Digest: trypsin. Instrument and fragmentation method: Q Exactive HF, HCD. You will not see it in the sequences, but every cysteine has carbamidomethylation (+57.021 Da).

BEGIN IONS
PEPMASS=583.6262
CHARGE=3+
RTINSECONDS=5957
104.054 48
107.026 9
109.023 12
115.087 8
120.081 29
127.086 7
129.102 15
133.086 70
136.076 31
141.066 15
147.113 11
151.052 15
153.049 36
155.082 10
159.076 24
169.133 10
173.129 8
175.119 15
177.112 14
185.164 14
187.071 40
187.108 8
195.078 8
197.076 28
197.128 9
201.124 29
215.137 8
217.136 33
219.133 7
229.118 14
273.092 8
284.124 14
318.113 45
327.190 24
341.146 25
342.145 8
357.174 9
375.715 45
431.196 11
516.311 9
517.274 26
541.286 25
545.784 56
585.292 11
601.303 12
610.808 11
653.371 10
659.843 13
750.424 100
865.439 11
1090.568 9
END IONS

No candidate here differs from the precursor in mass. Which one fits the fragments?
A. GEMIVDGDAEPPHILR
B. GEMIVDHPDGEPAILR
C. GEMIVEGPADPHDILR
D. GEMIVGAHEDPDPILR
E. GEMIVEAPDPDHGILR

Chosen: C (GEMIVEGPADPHDILR). The number of matched b and y ions is 5 for A, 5 for B, 14 for C, 5 for D and 7 for E.

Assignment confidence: 99%
Matched peaks: 175.119: y1 | 516.311: y4 | 653.371: y5 | 327.190: y5(2+) | 750.424: y6 | 375.715: y6(2+) | 865.439: y7 | 517.274: y9(2+) | 1090.568: y10 | 545.784: y10(2+) | 659.843: y12(2+) | 187.071: b2 | 318.113: b3 | 431.196: b4 | 601.303: y11-H2O(2+) | 159.076: a2 | 127.086: internal GP-CO | 155.082: internal GP | 201.124: internal VE-CO | 229.118: internal VE | 284.124: internal EGP | 341.146: internal GPAD | 104.054: immonium M